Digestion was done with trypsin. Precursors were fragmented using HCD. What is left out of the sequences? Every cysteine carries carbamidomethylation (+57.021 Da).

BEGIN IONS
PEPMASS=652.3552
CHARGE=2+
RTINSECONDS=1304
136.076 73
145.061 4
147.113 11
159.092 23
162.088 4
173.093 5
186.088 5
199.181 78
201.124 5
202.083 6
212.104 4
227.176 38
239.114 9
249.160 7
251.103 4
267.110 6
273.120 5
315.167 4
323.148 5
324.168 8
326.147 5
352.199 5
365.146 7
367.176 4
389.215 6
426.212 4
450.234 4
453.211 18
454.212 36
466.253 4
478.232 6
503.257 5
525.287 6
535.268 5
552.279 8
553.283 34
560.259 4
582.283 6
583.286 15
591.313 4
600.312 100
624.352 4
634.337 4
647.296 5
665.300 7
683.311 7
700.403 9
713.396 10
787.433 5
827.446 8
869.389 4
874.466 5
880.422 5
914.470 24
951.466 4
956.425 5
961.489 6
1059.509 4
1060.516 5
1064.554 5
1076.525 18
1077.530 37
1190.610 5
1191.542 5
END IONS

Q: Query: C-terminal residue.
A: Lysine, i.e. K.

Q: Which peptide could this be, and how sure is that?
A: ILYSNIPNNQK
Certainty: 0.99

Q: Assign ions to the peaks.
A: 147.113 = y1, 389.215 = y3, 503.257 = y4, 600.312 = y5, 713.396 = y6, 914.470 = y8, 1077.530 = y9, 1190.610 = y10, 227.176 = b2, 591.313 = b5, 583.286 = y5-NH3, 1060.516 = y9-NH3, 199.181 = a2, 202.083 = internal SN, 212.104 = internal PN, 251.103 = internal YS, 315.167 = internal SNI, 326.147 = internal PNN, 365.146 = internal YSN, 478.232 = internal LYSN, 136.076 = imm. Y

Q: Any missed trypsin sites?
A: None were missed.